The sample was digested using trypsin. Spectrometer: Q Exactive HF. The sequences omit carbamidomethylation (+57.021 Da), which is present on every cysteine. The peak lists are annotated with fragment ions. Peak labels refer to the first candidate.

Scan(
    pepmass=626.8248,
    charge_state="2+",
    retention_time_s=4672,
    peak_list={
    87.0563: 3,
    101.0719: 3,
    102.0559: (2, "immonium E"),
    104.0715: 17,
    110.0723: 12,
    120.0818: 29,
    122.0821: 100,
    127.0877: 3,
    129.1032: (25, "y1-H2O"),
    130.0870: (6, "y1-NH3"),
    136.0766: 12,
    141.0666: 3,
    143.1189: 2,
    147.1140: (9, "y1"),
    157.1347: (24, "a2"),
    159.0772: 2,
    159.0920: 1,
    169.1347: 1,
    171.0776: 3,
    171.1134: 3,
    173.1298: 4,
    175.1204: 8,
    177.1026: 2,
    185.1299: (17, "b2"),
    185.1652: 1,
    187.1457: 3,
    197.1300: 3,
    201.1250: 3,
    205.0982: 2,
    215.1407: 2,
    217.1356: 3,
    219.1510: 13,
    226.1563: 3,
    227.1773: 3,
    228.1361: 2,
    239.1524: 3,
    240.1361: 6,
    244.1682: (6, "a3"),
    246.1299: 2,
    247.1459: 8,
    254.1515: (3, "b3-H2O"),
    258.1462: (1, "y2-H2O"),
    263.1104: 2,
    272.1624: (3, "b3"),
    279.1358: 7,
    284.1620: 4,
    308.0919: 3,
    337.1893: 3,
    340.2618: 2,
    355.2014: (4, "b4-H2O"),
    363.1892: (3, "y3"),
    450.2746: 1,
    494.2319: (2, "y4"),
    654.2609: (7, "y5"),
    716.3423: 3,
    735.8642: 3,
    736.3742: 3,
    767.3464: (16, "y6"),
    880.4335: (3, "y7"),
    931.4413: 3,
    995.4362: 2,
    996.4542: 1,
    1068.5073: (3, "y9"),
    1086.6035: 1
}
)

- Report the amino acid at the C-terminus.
  K = lysine.

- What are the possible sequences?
  LASTILCMSEK [99%]

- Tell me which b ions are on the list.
  b2 and b3.

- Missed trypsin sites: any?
  No missed cleavages.

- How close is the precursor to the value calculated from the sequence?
  m/z (calc) = 626.8174; error = +11.8 ppm.